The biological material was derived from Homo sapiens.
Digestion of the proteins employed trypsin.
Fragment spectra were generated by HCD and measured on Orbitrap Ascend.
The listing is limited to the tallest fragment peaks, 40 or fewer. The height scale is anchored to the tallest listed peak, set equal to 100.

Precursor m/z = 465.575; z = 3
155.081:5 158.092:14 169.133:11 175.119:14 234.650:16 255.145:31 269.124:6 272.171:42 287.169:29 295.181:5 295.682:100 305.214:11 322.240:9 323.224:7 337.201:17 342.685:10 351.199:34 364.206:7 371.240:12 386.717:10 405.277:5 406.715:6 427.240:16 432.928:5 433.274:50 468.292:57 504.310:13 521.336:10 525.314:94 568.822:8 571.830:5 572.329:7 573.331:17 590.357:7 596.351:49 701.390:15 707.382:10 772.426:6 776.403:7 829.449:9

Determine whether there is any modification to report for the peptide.
Yes, it carries a TMTpro tag on the N-terminus and phosphorylation on S3.

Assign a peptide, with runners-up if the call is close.
(tmtpro)-QAS(ph)QAGPVPR
Posterior probability: 0.99

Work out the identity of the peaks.
155.081 = int. GP | 158.092 = y1-NH3 | 175.119 = y1 | 234.650 = y4 2+ | 255.145 = y2-NH3 | 272.171 = y2 | 305.214 = tag ion | 371.240 = y3 | 405.277 = a1 | 433.274 = b1 | 468.292 = y4 | 504.310 = b2 | 525.314 = y5 | 573.331 = b3-H3PO4 | 596.351 = y6 | 701.390 = b4-H3PO4 | 707.382 = y7-NH3 | 772.426 = b5-H3PO4 | 829.449 = b6-H3PO4

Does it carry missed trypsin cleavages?
The peptide contains none.

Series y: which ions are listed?
y1, y2, y3, y4, y5 and y6.